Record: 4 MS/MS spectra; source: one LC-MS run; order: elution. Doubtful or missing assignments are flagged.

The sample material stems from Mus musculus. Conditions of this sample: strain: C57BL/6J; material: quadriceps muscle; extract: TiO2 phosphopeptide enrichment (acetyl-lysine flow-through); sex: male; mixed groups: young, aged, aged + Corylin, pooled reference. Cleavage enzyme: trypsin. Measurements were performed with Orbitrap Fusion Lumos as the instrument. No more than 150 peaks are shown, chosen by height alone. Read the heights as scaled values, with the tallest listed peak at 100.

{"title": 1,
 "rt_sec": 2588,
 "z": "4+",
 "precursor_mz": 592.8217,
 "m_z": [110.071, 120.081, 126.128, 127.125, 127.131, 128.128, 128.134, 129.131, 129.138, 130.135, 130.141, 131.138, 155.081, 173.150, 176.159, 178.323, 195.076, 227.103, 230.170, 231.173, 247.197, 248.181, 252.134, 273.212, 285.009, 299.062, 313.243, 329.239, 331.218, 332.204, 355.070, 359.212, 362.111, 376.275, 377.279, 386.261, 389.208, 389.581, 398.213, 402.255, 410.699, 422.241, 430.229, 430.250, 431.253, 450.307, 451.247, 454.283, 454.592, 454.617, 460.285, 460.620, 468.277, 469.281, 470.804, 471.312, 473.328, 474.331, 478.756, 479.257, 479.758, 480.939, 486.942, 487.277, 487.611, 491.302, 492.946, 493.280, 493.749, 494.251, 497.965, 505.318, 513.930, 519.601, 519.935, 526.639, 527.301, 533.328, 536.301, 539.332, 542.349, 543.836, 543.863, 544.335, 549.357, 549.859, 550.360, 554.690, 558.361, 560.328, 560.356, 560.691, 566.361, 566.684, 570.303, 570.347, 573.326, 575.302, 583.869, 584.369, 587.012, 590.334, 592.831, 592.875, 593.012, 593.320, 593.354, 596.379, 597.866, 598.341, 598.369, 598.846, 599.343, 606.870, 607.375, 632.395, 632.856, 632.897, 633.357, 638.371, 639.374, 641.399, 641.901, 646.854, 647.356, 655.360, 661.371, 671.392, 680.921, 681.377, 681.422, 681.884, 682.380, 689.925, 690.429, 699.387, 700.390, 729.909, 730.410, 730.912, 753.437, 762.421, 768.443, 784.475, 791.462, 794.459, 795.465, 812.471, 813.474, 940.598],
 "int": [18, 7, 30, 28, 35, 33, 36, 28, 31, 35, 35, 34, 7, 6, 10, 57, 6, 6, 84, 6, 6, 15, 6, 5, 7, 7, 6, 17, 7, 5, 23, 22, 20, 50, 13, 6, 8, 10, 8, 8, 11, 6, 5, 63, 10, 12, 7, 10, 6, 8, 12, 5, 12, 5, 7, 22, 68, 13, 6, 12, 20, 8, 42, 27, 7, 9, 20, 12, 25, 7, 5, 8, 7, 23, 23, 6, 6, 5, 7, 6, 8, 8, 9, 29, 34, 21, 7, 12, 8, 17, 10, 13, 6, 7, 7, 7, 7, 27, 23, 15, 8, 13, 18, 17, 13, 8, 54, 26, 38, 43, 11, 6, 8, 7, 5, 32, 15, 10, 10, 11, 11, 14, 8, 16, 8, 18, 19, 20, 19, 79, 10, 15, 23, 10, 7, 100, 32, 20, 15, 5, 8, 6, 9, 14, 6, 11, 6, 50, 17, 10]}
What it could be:
- (+229.16)-EAPATLPPS(+79.97)PTK(+229.16)S(+79.97)PK(+229.16) 95%
Modifications: a TMT 6/10/11-plex tag on the N-terminus, phosphorylation on S9, a TMT 6/10/11-plex tag on K12, phosphorylation on S13 and a TMT 6/10/11-plex tag on K15
Calculated mass: 2367.2461 Da
Taxon: Mus musculus
Precursor neutral mass: 2367.258 Da
Residues the ladder does not order: P7-S13
Fragment annotation:
  126.128 reporter ion
  127.125 reporter ion
  127.131 reporter ion
  128.128 reporter ion
  128.134 reporter ion
  129.131 reporter ion
  129.138 reporter ion
  130.135 reporter ion
  130.141 reporter ion
  131.138 reporter ion
  230.170 intact tag
  231.173 intact tag+i
  331.218 a1
  359.212 b1
  362.111 internal PPS(+79.97)
  376.275 y1
  377.279 y1+i
  402.255 a2
  430.250 b2
  431.253 b2+i
  450.307 y4-H3PO4^2
  473.328 y2
  474.331 y2+i
  519.601 y9^3
  519.935 y9^3+i
  527.301 b3
  542.349 y3-H3PO4
  549.357 y6-H3PO4^2
  549.859 y6-H3PO4^2+i
  550.360 y6-H3PO4^2+2i
  570.347 a4
  598.341 b4
  599.343 b4+i
  632.856 y7-H3PO4^2
  633.357 y7-H3PO4^2+i
  671.392 a5
  681.377 b5-H2O
  682.380 b5-H2O+i
  699.387 b5
  700.390 b5+i
  729.909 y9-H3PO4^2
  730.410 y9-H3PO4^2+i
  730.912 y9-H3PO4^2+2i
  784.475 a6
  794.459 b6-H2O
  795.465 b6-H2O+i
  812.471 b6
  813.474 b6+i

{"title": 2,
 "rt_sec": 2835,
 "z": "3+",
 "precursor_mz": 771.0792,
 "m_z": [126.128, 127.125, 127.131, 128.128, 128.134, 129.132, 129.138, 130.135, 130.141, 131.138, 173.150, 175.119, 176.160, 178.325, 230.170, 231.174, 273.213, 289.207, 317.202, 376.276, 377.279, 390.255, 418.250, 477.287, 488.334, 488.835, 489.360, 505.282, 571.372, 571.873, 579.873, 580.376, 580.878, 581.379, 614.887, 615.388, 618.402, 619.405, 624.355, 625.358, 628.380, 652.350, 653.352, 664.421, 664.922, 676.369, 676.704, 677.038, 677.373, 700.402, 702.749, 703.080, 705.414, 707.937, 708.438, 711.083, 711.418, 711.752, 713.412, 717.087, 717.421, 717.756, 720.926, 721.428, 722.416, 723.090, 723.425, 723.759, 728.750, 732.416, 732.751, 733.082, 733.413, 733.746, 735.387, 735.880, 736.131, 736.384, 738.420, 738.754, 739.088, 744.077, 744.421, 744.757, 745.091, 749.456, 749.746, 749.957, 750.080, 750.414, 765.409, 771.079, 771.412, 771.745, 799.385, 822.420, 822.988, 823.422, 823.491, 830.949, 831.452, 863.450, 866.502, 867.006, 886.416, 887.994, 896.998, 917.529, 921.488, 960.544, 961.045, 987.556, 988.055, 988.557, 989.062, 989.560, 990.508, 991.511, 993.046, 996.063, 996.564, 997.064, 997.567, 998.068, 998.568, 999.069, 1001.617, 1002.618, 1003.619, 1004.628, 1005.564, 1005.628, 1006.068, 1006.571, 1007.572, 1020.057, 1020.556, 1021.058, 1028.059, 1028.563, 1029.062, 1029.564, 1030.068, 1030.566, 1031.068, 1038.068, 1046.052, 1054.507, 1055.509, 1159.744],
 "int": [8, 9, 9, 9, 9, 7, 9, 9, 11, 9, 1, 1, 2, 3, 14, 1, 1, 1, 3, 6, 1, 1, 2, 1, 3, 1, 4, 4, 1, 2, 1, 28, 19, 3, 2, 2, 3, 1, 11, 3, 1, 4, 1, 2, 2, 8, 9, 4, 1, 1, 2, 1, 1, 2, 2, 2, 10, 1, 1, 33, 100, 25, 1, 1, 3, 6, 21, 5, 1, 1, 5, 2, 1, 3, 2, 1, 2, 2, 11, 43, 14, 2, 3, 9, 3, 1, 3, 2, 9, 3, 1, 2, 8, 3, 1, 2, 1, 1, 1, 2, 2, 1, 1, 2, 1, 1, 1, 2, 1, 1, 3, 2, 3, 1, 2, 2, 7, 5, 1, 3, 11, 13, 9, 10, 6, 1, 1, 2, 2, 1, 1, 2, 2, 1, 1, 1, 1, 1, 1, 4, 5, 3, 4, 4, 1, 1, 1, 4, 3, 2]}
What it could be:
- (+229.16)-STSFM(+15.99)SVS(+79.97)PSK(+229.16)EIK(+229.16) 99%
Modifications: a TMT 6/10/11-plex tag on the N-terminus, oxidation on M5, phosphorylation on S8, a TMT 6/10/11-plex tag on K11 and a TMT 6/10/11-plex tag on K14
Calculated mass: 2310.2151 Da
Precursor neutral mass: 2310.216 Da
Residues the ladder does not order: V7-S8, P9-S10
Fragment annotation:
  126.128 reporter ion
  127.125 reporter ion
  127.131 reporter ion
  128.128 reporter ion
  128.134 reporter ion
  129.132 reporter ion
  129.138 reporter ion
  130.135 reporter ion
  130.141 reporter ion
  131.138 reporter ion
  230.170 intact tag
  231.174 intact tag+i
  289.207 a1
  317.202 b1
  376.276 y1
  377.279 y1+i
  390.255 a2
  418.250 b2
  477.287 a3
  488.334 y4^2
  488.835 y4^2+i
  489.360 y2
  505.282 b3
  571.372 y6-H2O^2
  580.376 y6^2
  580.878 y6^2+i
  581.379 y6^2+2i
  614.887 y7-H3PO4^2
  615.388 y7-H3PO4^2+i
  618.402 y3
  619.405 y3+i
  624.355 a4
  625.358 a4+i
  652.350 b4
  653.352 b4+i
  664.421 y8-H3PO4^2
  664.922 y8-H3PO4^2+i
  707.937 y9-H3PO4^2
  708.438 y9-H3PO4^2+i
  713.412 y8^2
  735.387 b5-CH4SO
  736.384 b5-CH4SO+i
  738.420 prec-H3PO4^3
  749.746 prec-CH4SO^3
  765.409 prec-NH3^3
  771.079 prec^3
  799.385 b5
  822.420 b6-CH4SO
  823.422 b6-CH4SO+i
  886.416 b6
  921.488 b7-CH4SO
  1054.507 b8-H3PO4
  1055.509 b8-H3PO4+i
  1159.744 y6

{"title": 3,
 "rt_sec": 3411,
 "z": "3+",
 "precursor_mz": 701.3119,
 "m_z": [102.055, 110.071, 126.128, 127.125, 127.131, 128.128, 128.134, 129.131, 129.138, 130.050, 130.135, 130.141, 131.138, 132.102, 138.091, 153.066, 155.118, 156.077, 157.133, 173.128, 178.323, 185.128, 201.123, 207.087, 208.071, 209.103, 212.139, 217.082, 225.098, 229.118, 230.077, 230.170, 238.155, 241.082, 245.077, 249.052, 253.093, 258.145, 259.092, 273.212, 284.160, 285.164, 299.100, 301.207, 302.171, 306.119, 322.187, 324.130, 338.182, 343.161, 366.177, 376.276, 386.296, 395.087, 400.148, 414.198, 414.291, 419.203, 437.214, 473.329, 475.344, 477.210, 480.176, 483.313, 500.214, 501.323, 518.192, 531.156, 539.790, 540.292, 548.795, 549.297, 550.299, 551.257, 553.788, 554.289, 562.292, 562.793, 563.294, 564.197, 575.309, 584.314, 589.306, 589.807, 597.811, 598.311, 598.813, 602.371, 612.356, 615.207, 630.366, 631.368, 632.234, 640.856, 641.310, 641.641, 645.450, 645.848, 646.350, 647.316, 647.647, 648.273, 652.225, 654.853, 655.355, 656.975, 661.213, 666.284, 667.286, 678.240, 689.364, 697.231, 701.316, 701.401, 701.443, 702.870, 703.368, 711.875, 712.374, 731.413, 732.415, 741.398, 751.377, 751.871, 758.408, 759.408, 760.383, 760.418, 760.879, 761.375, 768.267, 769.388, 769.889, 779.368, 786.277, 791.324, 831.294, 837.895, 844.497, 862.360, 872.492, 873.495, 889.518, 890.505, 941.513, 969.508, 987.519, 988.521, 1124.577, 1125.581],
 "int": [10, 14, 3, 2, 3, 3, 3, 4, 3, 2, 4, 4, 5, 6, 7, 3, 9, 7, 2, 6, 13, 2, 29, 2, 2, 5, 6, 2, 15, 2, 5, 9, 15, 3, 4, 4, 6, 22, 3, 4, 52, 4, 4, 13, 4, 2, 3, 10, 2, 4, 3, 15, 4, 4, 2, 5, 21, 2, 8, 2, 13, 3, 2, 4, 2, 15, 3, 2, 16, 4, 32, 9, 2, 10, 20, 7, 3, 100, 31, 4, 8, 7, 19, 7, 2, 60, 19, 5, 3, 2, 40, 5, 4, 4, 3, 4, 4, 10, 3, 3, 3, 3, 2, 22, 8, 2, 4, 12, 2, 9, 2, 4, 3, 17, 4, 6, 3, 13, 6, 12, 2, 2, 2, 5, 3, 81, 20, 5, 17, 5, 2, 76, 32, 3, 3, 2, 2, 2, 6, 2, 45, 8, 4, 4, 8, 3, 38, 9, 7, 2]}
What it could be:
- (+229.16)-AISEELDHALNDM(+15.99)TS(+79.97)M 50%
- (+229.16)-AISEELDHALNDM(+15.99)T(+79.97)SM 35%
Positional isomers that this scan does not fully resolve.
Taxon: Mus musculus
Precursor neutral mass: 2100.914 Da
Fragment annotation, assuming the first:
  102.055 imm. E
  110.071 imm. H
  126.128 reporter ion
  127.125 reporter ion
  127.131 reporter ion
  128.128 reporter ion
  128.134 reporter ion
  129.131 reporter ion
  129.138 reporter ion
  130.135 reporter ion
  130.141 reporter ion
  131.138 reporter ion
  157.133 internal AL-CO
  173.128 internal IS-CO
  185.128 internal AL
  201.123 internal IS
  209.103 internal HA
  217.082 internal SE
  225.098 internal DH-CO
  229.118 internal LD
  230.077 internal ND
  230.170 intact tag
  241.082 internal EE-H2O
  253.093 internal DH
  259.092 internal EE
  273.212 a1
  301.207 b1
  322.187 internal HAL
  324.130 internal DHA
  343.161 internal LND
  366.177 internal LDH
  386.296 a2
  414.198 internal ALND
  414.291 b2
  437.214 internal LDHA
  473.329 a3
  483.313 b3-H2O
  501.323 b3
  553.788 b8-H2O^2
  554.289 b8-H2O^2+i
  562.793 b8^2
  563.294 b8^2+i
  589.306 b9-H2O^2
  589.807 b9-H2O^2+i
  598.311 b9^2
  598.813 b9^2+i
  602.371 a4
  612.356 b4-H2O
  630.366 b4
  631.368 b4+i
  645.848 b10-H2O^2
  646.350 b10-H2O^2+i
  654.853 b10^2
  655.355 b10^2+i
  711.875 b11^2
  712.374 b11^2+i
  731.413 a5
  732.415 a5+i
  741.398 b5-H2O
  759.408 b5
  760.383 b12-H2O^2
  760.418 b5+i
  760.879 b12-H2O^2+i
  761.375 b12-H2O^2+2i
  769.388 b12^2
  769.889 b12^2+i
  844.497 a6
  872.492 b6
  873.495 b6+i
  969.508 b7-H2O
  987.519 b7
  988.521 b7+i
  1124.577 b8
  1125.581 b8+i

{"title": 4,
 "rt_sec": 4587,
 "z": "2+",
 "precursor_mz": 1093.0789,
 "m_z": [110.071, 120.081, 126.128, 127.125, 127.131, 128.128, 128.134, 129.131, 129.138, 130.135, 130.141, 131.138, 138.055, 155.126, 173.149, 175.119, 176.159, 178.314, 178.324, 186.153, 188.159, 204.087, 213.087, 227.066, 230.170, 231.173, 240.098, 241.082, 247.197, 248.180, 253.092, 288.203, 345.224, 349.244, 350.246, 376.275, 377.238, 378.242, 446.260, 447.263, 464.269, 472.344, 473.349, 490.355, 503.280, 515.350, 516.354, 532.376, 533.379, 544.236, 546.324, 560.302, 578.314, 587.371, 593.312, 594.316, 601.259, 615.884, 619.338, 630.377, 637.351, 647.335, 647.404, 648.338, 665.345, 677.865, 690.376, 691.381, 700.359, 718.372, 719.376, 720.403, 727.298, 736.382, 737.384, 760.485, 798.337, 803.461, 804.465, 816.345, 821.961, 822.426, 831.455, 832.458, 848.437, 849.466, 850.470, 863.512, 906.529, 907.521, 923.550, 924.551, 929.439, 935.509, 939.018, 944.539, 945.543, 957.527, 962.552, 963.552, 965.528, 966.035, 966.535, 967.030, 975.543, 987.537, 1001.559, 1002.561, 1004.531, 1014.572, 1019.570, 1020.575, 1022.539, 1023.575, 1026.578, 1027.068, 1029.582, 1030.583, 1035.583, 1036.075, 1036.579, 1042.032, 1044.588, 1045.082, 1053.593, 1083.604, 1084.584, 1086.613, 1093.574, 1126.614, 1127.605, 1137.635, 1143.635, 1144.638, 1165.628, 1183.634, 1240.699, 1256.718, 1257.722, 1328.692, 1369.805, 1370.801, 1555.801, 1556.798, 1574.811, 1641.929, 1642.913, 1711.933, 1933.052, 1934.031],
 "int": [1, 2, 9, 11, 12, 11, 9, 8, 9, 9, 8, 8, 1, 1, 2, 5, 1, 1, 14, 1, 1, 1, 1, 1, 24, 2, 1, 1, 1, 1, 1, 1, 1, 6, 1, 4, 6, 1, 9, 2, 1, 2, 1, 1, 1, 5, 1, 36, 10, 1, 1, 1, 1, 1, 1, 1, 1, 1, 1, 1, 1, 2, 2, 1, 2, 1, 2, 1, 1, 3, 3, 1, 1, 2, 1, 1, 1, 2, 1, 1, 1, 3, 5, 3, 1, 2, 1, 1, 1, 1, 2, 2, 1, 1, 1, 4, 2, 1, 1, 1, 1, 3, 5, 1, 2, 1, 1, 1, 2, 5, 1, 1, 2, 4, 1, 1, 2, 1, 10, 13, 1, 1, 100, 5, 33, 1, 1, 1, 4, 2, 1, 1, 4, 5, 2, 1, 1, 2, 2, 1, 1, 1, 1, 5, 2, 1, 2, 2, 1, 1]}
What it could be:
- (+229.16)-FS(+79.97)GGSAIIGYYLDK(+229.16)R 99%
Modifications: a TMT 6/10/11-plex tag on the N-terminus, phosphorylation on S2 and a TMT 6/10/11-plex tag on K14
Calculated mass: 2184.1386 Da
Taxon: Mus musculus
Precursor neutral mass: 2184.143 Da
Residues the ladder does not order: G4-A6
Fragment annotation:
  120.081 imm. F
  126.128 reporter ion
  127.125 reporter ion
  127.131 reporter ion
  128.128 reporter ion
  128.134 reporter ion
  129.131 reporter ion
  129.138 reporter ion
  130.135 reporter ion
  130.141 reporter ion
  131.138 reporter ion
  175.119 y1
  230.170 intact tag
  231.173 intact tag+i
  349.244 a1
  350.246 a1+i
  377.238 b1
  378.242 b1+i
  446.260 b2-H3PO4
  447.263 internal IIGY
  503.280 b3-H3PO4
  515.350 y2-NH3
  516.354 y2-NH3+i
  532.376 y2
  533.379 y2+i
  544.236 b2
  560.302 b4-H3PO4
  601.259 b3
  630.377 y3-NH3
  647.335 b5-H3PO4
  647.404 y3
  648.338 b5-H3PO4+i
  718.372 b6-H3PO4
  719.376 b6-H3PO4+i
  727.298 b5-H2O
  760.485 y4
  798.337 b6-H2O
  816.345 b6
  831.455 b7-H3PO4
  832.458 b7-H3PO4+i
  906.529 y5-NH3
  923.550 y5
  924.551 y5+i
  929.439 b7
  944.539 b8-H3PO4
  945.543 b8-H3PO4+i
  1001.559 b9-H3PO4
  1002.561 b9-H3PO4+i
  1086.613 y6
  1126.614 y7-NH3
  1143.635 y7
  1144.638 y7+i
  1256.718 y8
  1257.722 y8+i
  1369.805 y9
  1370.801 y9+i
  1555.801 b13-H3PO4
  1641.929 y13